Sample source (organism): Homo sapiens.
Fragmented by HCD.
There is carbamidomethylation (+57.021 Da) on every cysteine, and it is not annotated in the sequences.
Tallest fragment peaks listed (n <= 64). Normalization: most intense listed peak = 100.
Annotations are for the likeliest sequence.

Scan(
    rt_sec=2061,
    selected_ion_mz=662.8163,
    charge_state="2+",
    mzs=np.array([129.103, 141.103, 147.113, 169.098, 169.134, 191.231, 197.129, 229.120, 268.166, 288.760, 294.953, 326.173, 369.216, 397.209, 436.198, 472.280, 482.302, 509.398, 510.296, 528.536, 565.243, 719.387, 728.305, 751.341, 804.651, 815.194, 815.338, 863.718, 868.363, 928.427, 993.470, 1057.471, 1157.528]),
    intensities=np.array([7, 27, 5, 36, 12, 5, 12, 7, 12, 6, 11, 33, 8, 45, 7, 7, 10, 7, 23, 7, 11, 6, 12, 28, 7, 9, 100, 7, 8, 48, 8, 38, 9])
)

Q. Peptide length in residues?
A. 11 residues long.

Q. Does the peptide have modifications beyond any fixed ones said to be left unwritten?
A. Reportable modification: yes; oxidation on M10.

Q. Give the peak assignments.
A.
a2: 141.103
b2: 169.098
int PV-CO: 169.134
int PV: 197.129
int VE: 229.120
b3: 268.166
int PVE: 326.173
a4: 369.216
b4: 397.209
y3: 436.198
a5: 482.302
b5: 510.296
y4: 565.243
y5: 728.305
y6-CH4SO: 751.341
y6: 815.338
y7: 928.427
y8-CH4SO: 993.470
y8: 1057.471

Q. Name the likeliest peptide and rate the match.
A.
1) APVEISYENM[Oxidation]R - 0.99